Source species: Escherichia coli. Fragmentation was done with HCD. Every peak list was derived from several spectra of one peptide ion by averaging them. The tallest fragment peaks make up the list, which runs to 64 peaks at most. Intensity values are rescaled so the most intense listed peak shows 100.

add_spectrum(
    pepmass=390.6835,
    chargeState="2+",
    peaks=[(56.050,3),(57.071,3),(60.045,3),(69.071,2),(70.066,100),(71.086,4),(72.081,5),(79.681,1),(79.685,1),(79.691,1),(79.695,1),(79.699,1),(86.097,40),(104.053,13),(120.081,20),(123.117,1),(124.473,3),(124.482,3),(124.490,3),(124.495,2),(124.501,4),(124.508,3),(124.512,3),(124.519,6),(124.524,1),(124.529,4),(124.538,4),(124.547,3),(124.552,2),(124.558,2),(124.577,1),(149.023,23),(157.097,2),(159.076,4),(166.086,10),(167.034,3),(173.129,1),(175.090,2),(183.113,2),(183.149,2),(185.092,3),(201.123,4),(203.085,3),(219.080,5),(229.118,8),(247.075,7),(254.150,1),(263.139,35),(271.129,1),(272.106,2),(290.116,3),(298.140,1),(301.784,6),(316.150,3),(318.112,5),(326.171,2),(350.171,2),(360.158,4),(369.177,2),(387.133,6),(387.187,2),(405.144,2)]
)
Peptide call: IDMASPF
Reliability: 0.98
Elemental formula: C35H53N7O11S | Taxon: Escherichia coli | Residues whose order the peaks leave open: I1-D2
Assignments: [(70.066, "immonium P"), (86.097, "immonium L/I"), (263.139, "y2"), (120.081, "immonium F"), (104.053, "immonium M"), (166.086, "y1"), (229.118, "b2"), (247.075, "internal-DM"), (219.080, "internal-DM-CO"), (318.112, "internal-DMA"), (201.123, "a2"), (360.158, "b3"), (159.076, "internal-AS"), (203.085, "internal-MA"), (60.045, "immonium S"), (290.116, "internal-MAS"), (185.092, "internal-SP"), (272.106, "internal-MAS-H2O"), (405.144, "internal-DMAS"), (350.171, "y3"), (157.097, "internal-SP-CO"), (175.090, "internal-MA-CO")]